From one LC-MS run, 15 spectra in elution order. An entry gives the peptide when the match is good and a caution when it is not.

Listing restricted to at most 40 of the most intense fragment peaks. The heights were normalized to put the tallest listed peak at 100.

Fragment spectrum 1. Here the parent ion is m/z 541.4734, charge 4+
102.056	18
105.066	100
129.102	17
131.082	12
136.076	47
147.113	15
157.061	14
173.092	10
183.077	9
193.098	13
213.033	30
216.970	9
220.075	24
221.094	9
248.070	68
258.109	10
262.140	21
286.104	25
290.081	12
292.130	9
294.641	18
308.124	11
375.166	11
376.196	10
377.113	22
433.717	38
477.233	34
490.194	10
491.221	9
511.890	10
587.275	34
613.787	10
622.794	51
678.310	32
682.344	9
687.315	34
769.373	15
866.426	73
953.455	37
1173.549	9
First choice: HFKDEEEDEEEASPDGSGR - 60%
Identified fragments:
  376.20 y4+
  491.22 y5+
  294.64 y6++
  102.06 imm(E)
Probably co-isolated: SC(cam)EAGYSPSYKEDK, 3+, precursor 540.90. Ions: y1+ 147.11, b2+ 248.07, y2+ 262.14, b3+ 377.11, y5+ 682.34, y6+ 769.37, y7+ 866.43, y8+ 953.46, y10+ 1173.55

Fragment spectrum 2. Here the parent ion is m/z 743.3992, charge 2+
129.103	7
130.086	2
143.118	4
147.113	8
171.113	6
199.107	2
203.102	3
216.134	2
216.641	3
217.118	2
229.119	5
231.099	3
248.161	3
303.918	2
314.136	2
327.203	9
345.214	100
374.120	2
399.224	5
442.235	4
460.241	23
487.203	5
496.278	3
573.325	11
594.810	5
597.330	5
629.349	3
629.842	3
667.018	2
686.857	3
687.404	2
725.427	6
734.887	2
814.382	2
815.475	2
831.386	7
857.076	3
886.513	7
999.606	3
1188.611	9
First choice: LDEEIAQKNNALK - 90%
PTMs: none; Calculated monoisotopic mass: 1484.7835 Da; Bonds covered: 6 of 12; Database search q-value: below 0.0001; Residues whose order the peaks leave open: Q7-L12
Identified fragments:
  147.11 y1+
  815.48 y7+
  886.51 y8+
  999.61 y9+
  629.35 y11++
  686.86 y12++
  229.12 b2+
  487.20 b4+
  129.10 y1-H2O+
  130.09 y1-NH3+
  734.89 parent-NH3++

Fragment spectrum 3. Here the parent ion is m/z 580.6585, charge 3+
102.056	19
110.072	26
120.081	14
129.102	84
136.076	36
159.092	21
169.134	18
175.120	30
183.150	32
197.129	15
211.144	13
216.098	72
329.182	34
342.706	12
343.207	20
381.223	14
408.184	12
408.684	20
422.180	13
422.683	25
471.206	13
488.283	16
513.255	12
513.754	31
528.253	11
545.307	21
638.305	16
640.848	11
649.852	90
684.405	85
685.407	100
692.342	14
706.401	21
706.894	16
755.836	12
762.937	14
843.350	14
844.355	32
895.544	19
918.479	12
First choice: TNIIPVIEDARHPHK - 90%
PTMs: none; Calculated monoisotopic mass: 1738.9479 Da; Bonds covered: 4 of 14; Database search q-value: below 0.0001; Residues whose order the peaks leave open: T1-N2, P5-H12, P13-K15
Identified fragments:
  381.22 y3+
  649.85 y11++
  706.40 y12++
  762.94 y13++
  216.10 b2+
  329.18 b3+
  129.10 y1-H2O+
  640.85 y11-H2O++
  102.06 imm(E)
  110.07 imm(H)

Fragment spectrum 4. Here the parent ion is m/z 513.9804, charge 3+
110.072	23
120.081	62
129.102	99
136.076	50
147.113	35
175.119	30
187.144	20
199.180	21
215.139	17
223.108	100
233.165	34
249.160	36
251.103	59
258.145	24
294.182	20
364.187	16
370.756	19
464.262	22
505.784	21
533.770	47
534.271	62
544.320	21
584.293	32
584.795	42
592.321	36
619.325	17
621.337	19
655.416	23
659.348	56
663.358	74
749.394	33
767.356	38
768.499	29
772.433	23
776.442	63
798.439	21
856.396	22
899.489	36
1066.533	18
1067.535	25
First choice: KKIDGLLIDQIQR - 99%
PTMs: none; Calculated monoisotopic mass: 1538.9144 Da; Bonds covered: 6 of 12; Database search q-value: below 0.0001; Residues whose order the peaks leave open: I3-L6, Q10-Q12
Identified fragments:
  175.12 y1+
  544.32 y4+
  659.35 y5+
  772.43 y6+
  129.10 b2++
  655.42 b6+
  768.50 b7+

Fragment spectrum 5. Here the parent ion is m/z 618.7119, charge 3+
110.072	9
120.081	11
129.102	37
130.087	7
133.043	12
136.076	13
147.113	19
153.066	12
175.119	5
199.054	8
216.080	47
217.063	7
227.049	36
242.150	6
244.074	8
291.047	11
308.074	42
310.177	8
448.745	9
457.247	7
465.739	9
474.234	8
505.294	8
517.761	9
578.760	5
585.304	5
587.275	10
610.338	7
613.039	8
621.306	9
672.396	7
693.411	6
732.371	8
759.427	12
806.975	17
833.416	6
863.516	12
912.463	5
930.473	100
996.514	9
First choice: KLNILTRPSGILVSNTK - 90%
PTMs: none; Calculated monoisotopic mass: 1853.1098 Da; Bonds covered: 4 of 16; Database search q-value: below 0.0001; Residues whose order the peaks leave open: N3-I4, L5-T16
Identified fragments:
  147.11 y1+
  693.41 y13++
  806.98 y15++
  863.52 y16++
  129.10 y1-H2O+
  130.09 y1-NH3+
  613.04 parent-NH3+++
Probably co-isolated: C(cam)M(ox)PTFQFYK, 2+, precursor 619.27. Ions: b2+ 308.07, y2+ 310.18, y3+ 457.25, y4+ 585.30, y5+ 732.37, y6+ 833.42, y7+ 930.47

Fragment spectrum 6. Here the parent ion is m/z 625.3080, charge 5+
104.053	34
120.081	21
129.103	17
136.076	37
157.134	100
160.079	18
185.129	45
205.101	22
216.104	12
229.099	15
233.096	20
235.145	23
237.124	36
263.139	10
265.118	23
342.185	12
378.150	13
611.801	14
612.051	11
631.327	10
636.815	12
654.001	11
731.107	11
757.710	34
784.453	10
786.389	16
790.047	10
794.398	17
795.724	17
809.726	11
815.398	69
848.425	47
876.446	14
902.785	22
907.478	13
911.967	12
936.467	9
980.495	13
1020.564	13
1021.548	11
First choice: AIMTYVSSFYHAFSGAQKAETAANRIC(cam)K - 90%
PTMs: carbamidomethylation on C27; Calculated monoisotopic mass: 3121.5114 Da; Bonds covered: 9 of 27; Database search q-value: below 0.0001; Residues whose order the peaks leave open: A1-I2, S8-Y10, F13-K28
Identified fragments:
  876.45 y16++
  911.97 y17++
  980.50 y18++
  654.00 y18+++
  786.39 y21+++
  815.40 y22+++
  848.43 y23+++
  902.79 y24+++
  936.47 y25+++
  185.13 b2+
  129.10 y1-H2O+
  794.40 y15-NH3++
  157.13 a2+
  205.10 int(MT-CO)
  233.10 int(MT)
  235.15 int(YV-CO)
  237.12 int(TY-CO)
  263.14 int(YV)
  265.12 int(TY)
  104.05 imm(M)
  120.08 imm(F)
  136.08 imm(Y)

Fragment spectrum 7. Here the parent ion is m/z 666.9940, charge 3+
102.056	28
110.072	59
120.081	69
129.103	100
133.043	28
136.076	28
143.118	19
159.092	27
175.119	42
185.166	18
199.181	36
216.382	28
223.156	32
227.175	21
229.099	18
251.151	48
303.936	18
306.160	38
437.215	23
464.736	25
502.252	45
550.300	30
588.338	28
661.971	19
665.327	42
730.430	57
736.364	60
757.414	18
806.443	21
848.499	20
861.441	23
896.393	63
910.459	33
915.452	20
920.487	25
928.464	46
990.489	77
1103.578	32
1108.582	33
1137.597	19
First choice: VTRVEFEELC(cam)ADLFDR - 99%
PTMs: carbamidomethylation on C10; Calculated monoisotopic mass: 1997.9517 Da; Bonds covered: 8 of 15; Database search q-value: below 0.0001; Residues whose order the peaks leave open: V1-E7, F14-D15
Identified fragments:
  175.12 y1+
  437.22 y3+
  550.30 y4+
  665.33 y5+
  736.36 y6+
  896.39 y7+
  861.44 b7+
  990.49 b8+
  1103.58 b9+
  102.06 imm(E)
  120.08 imm(F)
  133.04 imm(C(cam))

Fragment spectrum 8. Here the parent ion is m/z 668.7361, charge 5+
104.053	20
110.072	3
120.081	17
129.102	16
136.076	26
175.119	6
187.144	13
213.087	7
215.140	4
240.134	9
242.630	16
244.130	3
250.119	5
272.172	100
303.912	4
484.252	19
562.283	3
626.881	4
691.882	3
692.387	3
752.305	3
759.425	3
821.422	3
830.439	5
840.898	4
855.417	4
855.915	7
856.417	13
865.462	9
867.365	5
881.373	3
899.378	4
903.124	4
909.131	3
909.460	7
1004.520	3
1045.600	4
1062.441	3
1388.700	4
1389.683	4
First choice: EKYDTDFYVLDKYPLAVRPFYTMPDPR - 90%
PTMs: none; Calculated monoisotopic mass: 3338.6322 Da; Bonds covered: 8 of 26; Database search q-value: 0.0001; Residues whose order the peaks leave open: E1-D6, V9-Y13, P14-T22, P24-D25
Identified fragments:
  175.12 y1+
  272.17 y2+
  484.25 y4+
  242.63 y4++
  830.44 y14++
  752.31 b6+
  899.38 b7+
  1062.44 b8+
  840.90 b13++
  909.13 b22+++
  240.13 b2-H2O+
  881.37 b7-H2O+
  213.09 int(PD)
  244.13 int(DK)
  104.05 imm(M)
  120.08 imm(F)
  136.08 imm(Y)
  909.46 b22+++ isotope

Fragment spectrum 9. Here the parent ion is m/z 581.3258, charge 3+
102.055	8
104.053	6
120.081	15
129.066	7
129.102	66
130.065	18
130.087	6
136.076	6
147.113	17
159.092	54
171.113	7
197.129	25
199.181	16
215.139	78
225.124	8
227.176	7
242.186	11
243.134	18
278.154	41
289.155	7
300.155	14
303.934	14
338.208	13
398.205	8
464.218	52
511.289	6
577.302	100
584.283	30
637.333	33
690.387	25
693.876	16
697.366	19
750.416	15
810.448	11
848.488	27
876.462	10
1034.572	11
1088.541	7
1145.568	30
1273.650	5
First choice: EILLKGPDWILGEMK - 99%
PTMs: none; Calculated monoisotopic mass: 1740.9484 Da; Bonds covered: 11 of 14; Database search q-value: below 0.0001; Residues whose order the peaks leave open: E1-I2, P7-D8, G12-E13
Identified fragments:
  147.11 y1+
  278.15 y2+
  464.22 y4+
  577.30 y5+
  289.16 y5++
  690.39 y6+
  876.46 y7+
  1088.54 y9+
  1145.57 y10+
  637.33 y11++
  693.88 y12++
  750.42 y13++
  243.13 b2+
  129.10 y1-H2O+
  130.09 y1-NH3+
  225.12 b2-H2O+
  338.21 b3-H2O+
  848.49 b8-H2O+
  1034.57 b9-H2O+
  102.06 a1+
  215.14 a2+
  171.11 int(LG)
  199.18 int(IL-CO)
  227.18 int(IL)
  242.19 int(LK)
  300.16 int(LGE)
  398.21 int(KGPD)
  104.05 imm(M)
  159.09 imm(W)

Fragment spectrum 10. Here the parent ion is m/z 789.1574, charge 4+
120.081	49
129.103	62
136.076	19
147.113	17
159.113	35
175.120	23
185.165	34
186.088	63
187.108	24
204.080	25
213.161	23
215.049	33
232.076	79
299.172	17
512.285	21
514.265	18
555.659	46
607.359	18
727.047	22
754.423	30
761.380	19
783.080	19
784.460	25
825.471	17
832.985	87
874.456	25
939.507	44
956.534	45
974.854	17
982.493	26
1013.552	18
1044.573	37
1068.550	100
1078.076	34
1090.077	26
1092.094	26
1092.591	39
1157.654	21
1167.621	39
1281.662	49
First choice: AC(cam)FEYTAKPSGYNPPISILGILEAEKER - 90%
PTMs: carbamidomethylation on C2; Calculated monoisotopic mass: 3152.5852 Da; Bonds covered: 9 of 27; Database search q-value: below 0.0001; Residues whose order the peaks leave open: A1-C2, F3-K8, P9-N13, P15-I18, G20-I21, E23-E27
Identified fragments:
  175.12 y1+
  761.38 y6+
  874.46 y7+
  1044.57 y9+
  1157.65 y10+
  784.46 y14++
  832.99 y15++
  555.66 y15+++
  1092.09 y20++
  974.85 y26+++
  232.08 b2+
  204.08 a2+
  120.08 imm(F)
  136.08 imm(Y)
  1092.59 y20++ isotope

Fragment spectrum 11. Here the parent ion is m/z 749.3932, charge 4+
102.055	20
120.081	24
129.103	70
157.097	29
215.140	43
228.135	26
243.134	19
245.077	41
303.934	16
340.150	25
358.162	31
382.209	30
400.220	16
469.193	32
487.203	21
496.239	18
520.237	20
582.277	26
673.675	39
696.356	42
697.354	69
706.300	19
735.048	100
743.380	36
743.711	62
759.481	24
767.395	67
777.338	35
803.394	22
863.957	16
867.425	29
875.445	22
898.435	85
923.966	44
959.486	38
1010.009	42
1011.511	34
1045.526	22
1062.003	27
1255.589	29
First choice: FKGIISILDEEC(cam)LRPGEATDLTFLEK - 60%
Identified fragments:
  875.45 y15++
  1062.00 y18++
  759.48 b7+
  129.10 y1-H2O+
  102.06 imm(E)
  120.08 imm(F)
Probably co-isolated: ELDELMASLSDFK, 2+, precursor 749.36. Ions: b2+ 243.13, b3+ 358.16, b4+ 487.20, y4+ 496.24, y6+ 696.36, y7+ 767.40, y8+ 898.44, y9+ 1011.51, y11+ 1255.59

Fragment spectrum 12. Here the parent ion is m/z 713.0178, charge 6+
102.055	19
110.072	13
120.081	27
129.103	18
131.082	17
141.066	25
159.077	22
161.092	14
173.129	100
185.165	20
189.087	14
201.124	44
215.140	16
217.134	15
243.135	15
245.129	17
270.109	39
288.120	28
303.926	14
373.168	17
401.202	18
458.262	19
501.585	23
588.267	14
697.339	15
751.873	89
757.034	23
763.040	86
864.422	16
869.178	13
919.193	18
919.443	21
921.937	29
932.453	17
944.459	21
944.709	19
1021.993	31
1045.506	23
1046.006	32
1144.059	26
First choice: GTELVTSLTSVLHDDKEFPNPEVFDPGHFLDENGNFKK - 60%
Identified fragments:
  751.87 y13++
  501.59 y13+++
  932.45 y16++
  1045.51 y18++
  697.34 y18+++
  159.08 b2+
  288.12 b3+
  401.20 b4+
  129.10 y1-H2O+
  141.07 b2-H2O+
  270.11 b3-H2O+
  131.08 a2+
  588.27 int(PEVFD)
  102.06 imm(E)
  110.07 imm(H)
  120.08 imm(F)
  1046.01 y18++ isotope

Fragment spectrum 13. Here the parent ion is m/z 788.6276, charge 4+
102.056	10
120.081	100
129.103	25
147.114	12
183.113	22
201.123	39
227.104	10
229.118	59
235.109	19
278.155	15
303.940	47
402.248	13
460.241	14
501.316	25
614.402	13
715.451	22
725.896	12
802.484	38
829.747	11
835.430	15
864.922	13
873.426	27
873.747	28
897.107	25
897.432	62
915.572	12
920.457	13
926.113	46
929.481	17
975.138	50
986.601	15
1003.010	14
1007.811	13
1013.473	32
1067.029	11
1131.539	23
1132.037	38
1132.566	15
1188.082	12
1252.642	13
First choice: IDFSADQIEEFKEAFSLFDRTPTGEMK - 90%
PTMs: none; Calculated monoisotopic mass: 3150.4856 Da; Bonds covered: 12 of 26; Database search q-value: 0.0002; Residues whose order the peaks leave open: D6-Q7, E10-K12, E13-D19, R20-E25
Identified fragments:
  147.11 y1+
  278.16 y2+
  460.24 y8++
  864.92 y15++
  1067.03 y18++
  1131.54 y19++
  1188.08 y20++
  873.43 y22+++
  897.11 y23+++
  926.11 y24+++
  975.14 y25+++
  1013.47 y26+++
  229.12 b2+
  129.10 y1-H2O+
  920.46 y16-NH3++
  201.12 a2+
  235.11 int(FS)
  102.06 imm(E)
  120.08 imm(F)
  1132.04 y19++ isotope

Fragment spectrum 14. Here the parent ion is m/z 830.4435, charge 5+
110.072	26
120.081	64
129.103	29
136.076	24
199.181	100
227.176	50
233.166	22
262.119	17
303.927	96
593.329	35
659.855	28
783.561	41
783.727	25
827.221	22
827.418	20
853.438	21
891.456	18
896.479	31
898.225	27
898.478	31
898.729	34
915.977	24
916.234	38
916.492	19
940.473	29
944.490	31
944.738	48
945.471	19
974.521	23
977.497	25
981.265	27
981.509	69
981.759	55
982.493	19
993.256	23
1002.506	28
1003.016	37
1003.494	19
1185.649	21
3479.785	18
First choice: LLFNAGNIANHFFTVPFLKDVVNVYEPQLQHHVAQK - 60%
Identified fragments:
  1185.65 y10+
  593.33 y10++
  1002.51 y17++
  227.18 b2+
  129.10 y1-H2O+
  199.18 a2+
  110.07 imm(H)
  120.08 imm(F)
  136.08 imm(Y)
  1003.02 y17++ isotope

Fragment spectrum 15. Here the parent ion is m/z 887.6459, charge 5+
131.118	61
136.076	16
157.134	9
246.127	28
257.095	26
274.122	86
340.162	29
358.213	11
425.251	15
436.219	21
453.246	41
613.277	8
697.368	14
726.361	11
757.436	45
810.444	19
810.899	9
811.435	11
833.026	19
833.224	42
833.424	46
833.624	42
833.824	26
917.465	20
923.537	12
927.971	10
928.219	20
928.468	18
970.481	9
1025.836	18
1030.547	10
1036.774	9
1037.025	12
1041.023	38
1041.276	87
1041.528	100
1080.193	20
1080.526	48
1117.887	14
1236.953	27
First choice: LC(cam)PGGQLPFLLYGTEVHTDTNKIEEFLEAMLC(cam)PPRYPK - 90%
PTMs: carbamidomethylation on C2 and carbamidomethylation on C32; Calculated monoisotopic mass: 4433.1898 Da; Bonds covered: 10 of 37; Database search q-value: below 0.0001; Residues whose order the peaks leave open: L1-C2, P3-Q6, P8-F9, G13-M30, P33-K38
Identified fragments:
  757.44 y6+
  917.47 y7+
  1030.55 y8+
  1025.84 y26+++
  1080.19 y27+++
  1117.89 y28+++
  1236.95 y31+++
  833.03 y36^5
  274.12 b2+
  613.28 b6+
  726.36 b7+
  970.48 b9+
  246.13 a2+
  340.16 int(PGGQ)
  358.21 int(LPF)
  453.25 int(PGGQL)
  136.08 imm(Y)
  833.22 y36^5 isotope
  833.42 y36^5 2nd isotope
  833.62 y36^5 3rd isotope
  1080.53 y27+++ isotope

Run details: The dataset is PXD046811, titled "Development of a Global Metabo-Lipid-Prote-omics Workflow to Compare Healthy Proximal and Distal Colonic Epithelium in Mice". The sample was sourced from Mus musculus. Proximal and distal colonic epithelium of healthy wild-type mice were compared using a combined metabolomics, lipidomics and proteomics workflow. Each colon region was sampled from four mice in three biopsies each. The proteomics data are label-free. Experimental condition: genotype: wild type; health: healthy. Enzyme used for proteolysis: trypsin. MS2 spectra: HCD, acquired on Q Exactive HF-X.